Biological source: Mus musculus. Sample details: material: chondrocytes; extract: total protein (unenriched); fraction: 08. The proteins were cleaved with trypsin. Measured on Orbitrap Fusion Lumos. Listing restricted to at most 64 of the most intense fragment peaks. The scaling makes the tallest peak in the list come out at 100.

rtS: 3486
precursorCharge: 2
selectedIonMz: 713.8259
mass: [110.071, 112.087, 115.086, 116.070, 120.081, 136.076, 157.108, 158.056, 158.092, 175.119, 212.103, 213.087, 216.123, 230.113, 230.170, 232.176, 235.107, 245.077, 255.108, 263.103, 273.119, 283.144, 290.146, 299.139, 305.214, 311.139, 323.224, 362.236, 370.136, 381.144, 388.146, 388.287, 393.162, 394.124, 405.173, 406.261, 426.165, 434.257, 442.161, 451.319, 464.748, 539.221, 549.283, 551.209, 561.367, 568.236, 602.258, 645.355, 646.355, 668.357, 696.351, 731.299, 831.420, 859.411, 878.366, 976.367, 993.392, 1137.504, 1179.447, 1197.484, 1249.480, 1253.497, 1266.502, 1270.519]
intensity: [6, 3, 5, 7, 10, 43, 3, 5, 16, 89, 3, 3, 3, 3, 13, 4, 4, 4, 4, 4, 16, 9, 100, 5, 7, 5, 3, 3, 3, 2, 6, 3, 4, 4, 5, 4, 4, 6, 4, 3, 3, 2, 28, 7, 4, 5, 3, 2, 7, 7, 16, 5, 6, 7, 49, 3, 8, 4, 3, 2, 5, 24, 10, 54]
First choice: [TMTpro]-EDFYYDDR - 0.99
Modifications: a TMTpro tag on the N-terminus
Explained intensity: 71%
Backbone bonds with an ion: 7 of 7
Source protein: RNA-binding protein 7 (Rbm7, Q9CQT2)
Protein positions: 232-239
Measured neutral mass: 1425.637 Da
Residues the ladder does not order: none
Interpreted peaks: y(2) 290.146 | y(1) 175.119 | y(6) 878.366 | Imm-Y 136.076 | b(2) 549.283 | y(2)-NH3 273.119 | b(3) 696.351 | y(1)-NH3 158.092 | Imm-F 120.081 | int FY-CO 283.144 | y(7) 993.392 | whole tag 305.214 | y(4)-NH3 551.209 | b(4) 859.411 | a(3) 668.357 | a(4) 831.420 | b(1) 434.257 | y(3)-NH3 388.146 | int FY 311.139 | y(3) 405.173 | y(5) 731.299 | y(4) 568.236 | int YYD 442.161 | int YDD 394.124 | int DF-CO 235.107 | int DF 263.103 | int DFY 426.165 | a(1) 406.261 | b(6) 1137.504 | Imm-R-NH3 112.087 | y(7)-NH3 976.367 | y(1)-H2O 157.108